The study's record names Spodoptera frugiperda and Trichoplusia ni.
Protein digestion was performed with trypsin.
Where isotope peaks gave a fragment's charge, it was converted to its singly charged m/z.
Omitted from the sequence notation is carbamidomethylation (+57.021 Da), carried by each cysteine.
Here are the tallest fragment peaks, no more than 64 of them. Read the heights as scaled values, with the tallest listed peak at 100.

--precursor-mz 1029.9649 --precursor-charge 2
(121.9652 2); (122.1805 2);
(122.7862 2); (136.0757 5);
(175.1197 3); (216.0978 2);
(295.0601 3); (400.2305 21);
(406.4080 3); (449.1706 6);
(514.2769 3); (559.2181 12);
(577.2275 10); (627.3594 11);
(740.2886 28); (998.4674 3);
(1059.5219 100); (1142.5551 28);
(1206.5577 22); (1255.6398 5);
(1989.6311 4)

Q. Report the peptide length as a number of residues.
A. Residue count: 18.

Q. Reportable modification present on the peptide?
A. Yes (cyclisation to pyroglutamate on the N-terminus and oxidation on M8).

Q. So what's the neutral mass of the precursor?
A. Subtract 1.00728 from the m/z and multiply the result by 2: 2057.915 Da.

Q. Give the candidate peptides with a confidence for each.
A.
1. [-17.0265]-QSYSQYIM[+15.9949]PYGDLNPGAR 0.99

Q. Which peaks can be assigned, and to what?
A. 1059.5219 -> y10; 1142.5551 -> y11-CH4SO; 740.2886 -> b6; 1206.5577 -> y11; 400.2305 -> y4; 559.2181 -> b5-H2O; 627.3594 -> y6; 577.2275 -> b5; 449.1706 -> b4; 136.0757 -> imm Y; 1255.6398 -> y12-CH4SO; 175.1197 -> y1; 514.2769 -> y5; 216.0978 -> int SQ

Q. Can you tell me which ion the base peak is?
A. The peak at m/z 1059.5219 is assigned to y10, which represents the last 10 residues (PYGDLNPGAR), charge 1+.

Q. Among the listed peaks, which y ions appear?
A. y1, y4, y5, y6, y10 and y11.